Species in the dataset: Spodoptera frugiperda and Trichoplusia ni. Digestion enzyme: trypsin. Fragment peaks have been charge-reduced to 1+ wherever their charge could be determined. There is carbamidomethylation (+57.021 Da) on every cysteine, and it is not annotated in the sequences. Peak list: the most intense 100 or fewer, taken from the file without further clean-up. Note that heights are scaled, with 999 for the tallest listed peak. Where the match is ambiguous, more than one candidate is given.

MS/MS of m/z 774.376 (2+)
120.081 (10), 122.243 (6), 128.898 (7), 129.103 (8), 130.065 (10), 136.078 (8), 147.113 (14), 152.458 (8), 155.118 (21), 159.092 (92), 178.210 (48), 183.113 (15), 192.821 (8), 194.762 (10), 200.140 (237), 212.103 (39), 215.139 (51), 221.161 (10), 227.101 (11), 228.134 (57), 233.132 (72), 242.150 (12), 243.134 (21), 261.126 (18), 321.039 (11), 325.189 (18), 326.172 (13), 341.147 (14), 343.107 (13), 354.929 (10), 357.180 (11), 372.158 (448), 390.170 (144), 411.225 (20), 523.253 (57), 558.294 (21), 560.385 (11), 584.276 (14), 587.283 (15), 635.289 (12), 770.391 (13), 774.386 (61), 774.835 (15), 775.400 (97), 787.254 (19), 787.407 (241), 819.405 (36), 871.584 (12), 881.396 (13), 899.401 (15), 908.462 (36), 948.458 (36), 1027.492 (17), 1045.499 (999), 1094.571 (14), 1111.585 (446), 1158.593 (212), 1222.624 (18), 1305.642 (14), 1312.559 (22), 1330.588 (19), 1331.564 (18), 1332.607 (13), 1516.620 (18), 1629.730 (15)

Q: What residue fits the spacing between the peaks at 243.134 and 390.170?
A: gap=147.036; residue=methionine (M) with oxidation; residue mass=147.035

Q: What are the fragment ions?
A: 1045.499 (y8) | 372.158 (b3-H2O) | 1158.593 (y9) | 390.170 (b3) | 233.132 (internal LM[Oxidation]-CO) | 523.253 (y8 2+) | 215.139 (a2) | 819.405 (y6) | 948.458 (y7) | 243.134 (b2) | 558.294 (y4) | 411.225 (y3) | 261.126 (internal LM[Oxidation]) | 1027.492 (y8-H2O) | 341.147 (internal PEN) | 147.113 (y1) | 326.172 (b3-CH4SO) | 227.101 (internal PE) | 120.081 (imm. F) | 136.078 (imm. Y) | 129.103 (y1-H2O)

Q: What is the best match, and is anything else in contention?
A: ELM[Oxidation]LPENFFTYK
Assignment confidence: 99%

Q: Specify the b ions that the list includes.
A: b2 and b3.